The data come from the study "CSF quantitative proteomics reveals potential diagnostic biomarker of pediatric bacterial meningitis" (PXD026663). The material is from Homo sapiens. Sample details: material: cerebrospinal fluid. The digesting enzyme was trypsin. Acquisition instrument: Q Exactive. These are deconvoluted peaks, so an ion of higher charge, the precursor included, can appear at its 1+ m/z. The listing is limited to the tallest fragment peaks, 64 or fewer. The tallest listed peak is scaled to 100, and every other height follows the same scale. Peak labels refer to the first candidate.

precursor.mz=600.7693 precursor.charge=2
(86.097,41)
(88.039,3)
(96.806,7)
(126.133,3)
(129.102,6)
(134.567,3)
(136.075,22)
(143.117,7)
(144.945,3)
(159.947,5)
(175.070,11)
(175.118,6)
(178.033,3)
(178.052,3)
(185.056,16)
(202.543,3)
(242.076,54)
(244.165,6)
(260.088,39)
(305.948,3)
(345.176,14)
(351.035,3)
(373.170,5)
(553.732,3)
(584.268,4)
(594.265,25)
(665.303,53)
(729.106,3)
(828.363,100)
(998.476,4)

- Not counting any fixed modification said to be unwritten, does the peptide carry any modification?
  Yes, it is modified: carbamidomethylation on C7.

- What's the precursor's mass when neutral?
  Subtract 1.00728 from the m/z and multiply the result by 2: 1199.524 Da.

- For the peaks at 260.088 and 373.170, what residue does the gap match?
  For a gap of 113.082, the match is leucine or isoleucine (L/I), with residue mass 113.084.

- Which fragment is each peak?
  m/z 175.118: y1 +R
m/z 594.265: y5
m/z 665.303: y6 +A
m/z 828.363: y7 +Y
m/z 998.476: y9 +GL
m/z 260.088: b3 +DSG
m/z 373.170: b4 +L
m/z 185.056: b2-H2O
m/z 242.076: b3-H2O
m/z 88.039: a1
m/z 175.070: a2
m/z 345.176: a4
m/z 86.097: immonium L/I
m/z 136.075: immonium Y

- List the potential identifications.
  DSGLYAC[Carbamidomethyl]TASR
Match probability: 99%